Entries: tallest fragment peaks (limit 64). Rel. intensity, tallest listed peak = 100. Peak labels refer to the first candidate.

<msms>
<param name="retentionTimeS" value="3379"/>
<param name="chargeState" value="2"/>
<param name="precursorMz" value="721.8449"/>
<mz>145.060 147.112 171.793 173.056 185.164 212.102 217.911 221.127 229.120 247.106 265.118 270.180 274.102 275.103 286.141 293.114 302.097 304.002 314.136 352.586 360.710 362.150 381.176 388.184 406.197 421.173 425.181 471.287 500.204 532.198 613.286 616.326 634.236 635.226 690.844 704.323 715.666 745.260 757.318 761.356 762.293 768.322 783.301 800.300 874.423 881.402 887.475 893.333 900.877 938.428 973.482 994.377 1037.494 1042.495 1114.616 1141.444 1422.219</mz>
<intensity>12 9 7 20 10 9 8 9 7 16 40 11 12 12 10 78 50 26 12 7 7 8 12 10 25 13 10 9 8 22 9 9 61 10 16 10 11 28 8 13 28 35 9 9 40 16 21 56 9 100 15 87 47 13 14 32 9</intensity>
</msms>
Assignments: [(768.322, "y6"), (881.402, "y7 +L"), (938.428, "y8 +G"), (1037.494, "y9 +V"), (293.114, "b2 +EY"), (406.197, "b3 +I"), (704.323, "y6-CH4SO"), (874.423, "y8-CH4SO"), (275.103, "b2-H2O"), (388.184, "b3-H2O"), (265.118, "a2"), (270.180, "int IVG")]
Candidate peptides:
  EYIVGLSM(ox)ETER, strong
Mods: oxidation on M8 | Mass error: -0.4 ppm | Explained intensity: 35% | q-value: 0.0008 | Protein: Coatomer subunit alpha (COPA, Q27954) | Stretches of unproven order: E1-Y2, S7-R12

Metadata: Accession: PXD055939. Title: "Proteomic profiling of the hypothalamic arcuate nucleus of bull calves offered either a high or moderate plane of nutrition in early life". Organism of origin: Bos taurus. The sample: material: hypothalamic arcuate nucleus. The digesting enzyme was trypsin. Measured on Q Exactive HF (HCD).